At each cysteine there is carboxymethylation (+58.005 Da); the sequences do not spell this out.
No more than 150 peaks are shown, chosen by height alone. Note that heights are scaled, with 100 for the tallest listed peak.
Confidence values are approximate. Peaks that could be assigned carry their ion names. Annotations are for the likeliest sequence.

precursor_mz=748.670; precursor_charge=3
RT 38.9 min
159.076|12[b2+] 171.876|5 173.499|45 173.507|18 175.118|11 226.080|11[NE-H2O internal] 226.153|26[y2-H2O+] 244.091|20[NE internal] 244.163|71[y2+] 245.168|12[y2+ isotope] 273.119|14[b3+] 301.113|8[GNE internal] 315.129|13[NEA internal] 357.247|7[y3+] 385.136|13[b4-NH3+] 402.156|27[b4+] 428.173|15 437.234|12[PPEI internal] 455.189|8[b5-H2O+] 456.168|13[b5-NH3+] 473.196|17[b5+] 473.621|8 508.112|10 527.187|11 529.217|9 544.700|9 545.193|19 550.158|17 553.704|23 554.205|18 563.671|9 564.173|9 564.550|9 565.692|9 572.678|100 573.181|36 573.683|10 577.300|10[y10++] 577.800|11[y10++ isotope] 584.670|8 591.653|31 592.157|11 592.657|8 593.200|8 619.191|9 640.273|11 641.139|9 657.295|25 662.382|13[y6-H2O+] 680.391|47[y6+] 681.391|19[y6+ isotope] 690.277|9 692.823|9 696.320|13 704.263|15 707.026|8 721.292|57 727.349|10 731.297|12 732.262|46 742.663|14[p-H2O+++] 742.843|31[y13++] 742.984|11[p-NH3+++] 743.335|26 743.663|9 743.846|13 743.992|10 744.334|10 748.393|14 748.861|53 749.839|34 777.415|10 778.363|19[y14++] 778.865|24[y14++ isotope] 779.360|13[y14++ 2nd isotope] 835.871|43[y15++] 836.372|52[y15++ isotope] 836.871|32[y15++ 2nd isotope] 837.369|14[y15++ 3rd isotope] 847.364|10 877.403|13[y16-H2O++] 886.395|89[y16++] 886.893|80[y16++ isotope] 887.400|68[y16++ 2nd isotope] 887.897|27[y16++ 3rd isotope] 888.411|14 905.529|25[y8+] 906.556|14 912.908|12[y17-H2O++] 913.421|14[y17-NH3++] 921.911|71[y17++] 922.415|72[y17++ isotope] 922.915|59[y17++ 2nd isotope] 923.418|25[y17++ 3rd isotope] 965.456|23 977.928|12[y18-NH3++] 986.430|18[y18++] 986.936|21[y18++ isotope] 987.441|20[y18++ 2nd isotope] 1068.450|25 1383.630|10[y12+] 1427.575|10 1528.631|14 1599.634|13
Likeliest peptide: TGNEATDATDDSCPKPPEIPK (prob. 0.99)
Mods: only the fixed ones | Monoisotopic mass: 2242.9900 Da | Explained intensity: 56% | Bonds covered: 13 of 20 | Termini: one end was not made by the enzyme | Residues the ladder does not order: T1-G2, S12-C13, P14-K15, P16-E18, P20-K21

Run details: The origin of the sample is Sus scrofa. The digesting enzyme was trypsin. Data acquired on Orbitrap Fusion.